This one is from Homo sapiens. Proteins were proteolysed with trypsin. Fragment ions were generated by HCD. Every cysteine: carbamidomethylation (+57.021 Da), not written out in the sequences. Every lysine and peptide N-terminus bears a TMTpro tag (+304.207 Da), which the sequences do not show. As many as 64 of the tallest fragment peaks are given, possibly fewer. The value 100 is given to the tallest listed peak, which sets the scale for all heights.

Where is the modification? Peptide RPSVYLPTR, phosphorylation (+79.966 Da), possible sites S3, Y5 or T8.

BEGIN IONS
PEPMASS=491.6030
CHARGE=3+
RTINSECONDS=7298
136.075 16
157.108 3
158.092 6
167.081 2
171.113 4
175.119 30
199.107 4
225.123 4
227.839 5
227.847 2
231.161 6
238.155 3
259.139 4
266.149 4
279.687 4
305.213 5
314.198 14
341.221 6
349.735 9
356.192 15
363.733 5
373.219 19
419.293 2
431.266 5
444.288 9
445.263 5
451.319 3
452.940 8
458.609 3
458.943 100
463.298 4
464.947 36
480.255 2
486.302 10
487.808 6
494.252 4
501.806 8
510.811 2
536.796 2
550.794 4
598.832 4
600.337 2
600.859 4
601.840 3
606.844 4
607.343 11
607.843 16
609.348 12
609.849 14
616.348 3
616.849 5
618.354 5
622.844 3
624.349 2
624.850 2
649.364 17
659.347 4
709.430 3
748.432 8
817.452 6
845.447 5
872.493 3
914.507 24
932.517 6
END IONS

RPS[Phospho]VYLPTR, modified at S3. Checked against y5 at 649.364 and y6 at 748.432: S3 fits, no fit for Y5. y3 at 373.219, y4 at 486.302 and y5 at 649.364 can be matched with the modification on S3, but not with it on T8.

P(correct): 99%
Marked peaks:
458.943: prec-H3PO4³⁺
175.119: y1
914.507: y8-H3PO4
373.219: y3
649.364: y5
136.075: imm Y
356.192: y3-NH3
314.198: b3-H3PO4²⁺
486.302: y4
748.432: y6
501.806: b6-H3PO4²⁺
817.452: y7-H3PO4
158.092: y1-NH3
231.161: b1²⁺
445.263: b5-H3PO4²⁺
363.733: b4-H3PO4²⁺
305.213: intact tag
259.139: y2-NH3
171.113: internal PT-CO
550.794: b6²⁺
600.859: b8-H3PO4²⁺
279.687: b2²⁺
199.107: internal PT
494.252: b5²⁺
157.108: y1-H2O